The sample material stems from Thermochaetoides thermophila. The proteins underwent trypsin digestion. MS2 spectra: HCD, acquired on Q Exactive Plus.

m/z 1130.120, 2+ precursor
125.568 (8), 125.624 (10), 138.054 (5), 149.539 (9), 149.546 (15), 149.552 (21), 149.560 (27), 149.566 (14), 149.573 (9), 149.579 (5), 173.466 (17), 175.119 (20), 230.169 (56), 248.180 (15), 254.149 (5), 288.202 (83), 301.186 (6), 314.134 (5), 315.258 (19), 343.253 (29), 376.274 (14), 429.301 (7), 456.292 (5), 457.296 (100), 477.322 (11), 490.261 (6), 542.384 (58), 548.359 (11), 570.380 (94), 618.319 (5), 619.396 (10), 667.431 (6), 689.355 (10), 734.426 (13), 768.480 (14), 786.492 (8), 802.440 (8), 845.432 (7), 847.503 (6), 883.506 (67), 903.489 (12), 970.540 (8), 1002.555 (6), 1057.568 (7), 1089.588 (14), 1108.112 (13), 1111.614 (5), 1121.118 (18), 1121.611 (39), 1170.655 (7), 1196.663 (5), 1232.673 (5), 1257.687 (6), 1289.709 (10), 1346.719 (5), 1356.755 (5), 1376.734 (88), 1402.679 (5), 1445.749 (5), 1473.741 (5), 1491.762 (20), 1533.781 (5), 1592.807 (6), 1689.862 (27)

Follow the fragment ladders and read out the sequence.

The precursor, m/z 1130.120 with charge state 2+, has neutral mass 2258.225 Da.

y series, C-terminal residue first, counted from water plus a proton (19.018):
y1 175.119: +156.101 = R
y2 288.202: +113.083 = L/I
y4 490.261: +202.059 = a gap consistent with A + M, or D + S
y5 618.319: +128.058 = Q
y6 689.355: +71.036 = A
y7 802.440: +113.085 = L/I
y8 903.489: +101.049 = T
y9 1002.555: +99.066 = V
y10 1089.588: +87.033 = S
y12 1289.709: +200.121 = a gap consistent with L/I + S, or T + V
y13 1376.734: +87.025 = S
y14 1491.762: +115.028 = perhaps D
y15 1592.807: +101.045 = T
y16 1689.862: +97.055 = P
The whole peptide (MH+) lies 569.37 above the last y ion, matching an unresolved gap

b series (read from the N-terminus; start 1.007, a proton):
b1 343.253: +342.246 = L/I with the terminal +229.16
b2 457.296: +114.043 = N
b3 570.380: +113.084 = L/I
b4 667.431: +97.051 = P
b5 768.480: +101.049 = T
b6 883.506: +115.026 = perhaps D
b7 970.540: +87.034 = S
b8 1057.568: +87.028 = S
b9 1170.655: +113.087 = L/I
b10 1257.687: +87.032 = S
b11 1356.755: +99.068 = V

Combined: [TMT6plex]-LNLPT[gap 115.026]SSLSVTLAQ[gap 202.059]LR. These steps give only the mass of each gap. I and L are not distinguished.

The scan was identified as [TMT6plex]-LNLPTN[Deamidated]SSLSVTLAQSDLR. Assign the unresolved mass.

115.026 Da is N[Deamidated], whose residues add up to 115.027.
202.059 Da is SD, whose residues add up to 202.059.
The whole peptide comes to 2258.232 Da, against 2258.225 measured.

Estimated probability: 99%
What each peak is: y1 175.119; cleaved tag 230.169; y2 288.202; int(PTN[Deamidated]) 314.134; a1 315.258; b1 343.253; a2 429.301; b2 457.296; y4 490.261; a3 542.384; b3 570.380; y5 618.319; b4 667.431; y6 689.355; b5 768.480; y7 802.440; y16^2 845.432; b6 883.506; y8 903.489; b7 970.540; y9 1002.555; b8 1057.568; y10 1089.588; prec-18^2 1121.118; prec-17^2 1121.611; b9 1170.655; b10 1257.687; y12 1289.709; b11 1356.755; y13 1376.734; y14-18 1473.741; y14 1491.762; y15 1592.807; y16 1689.862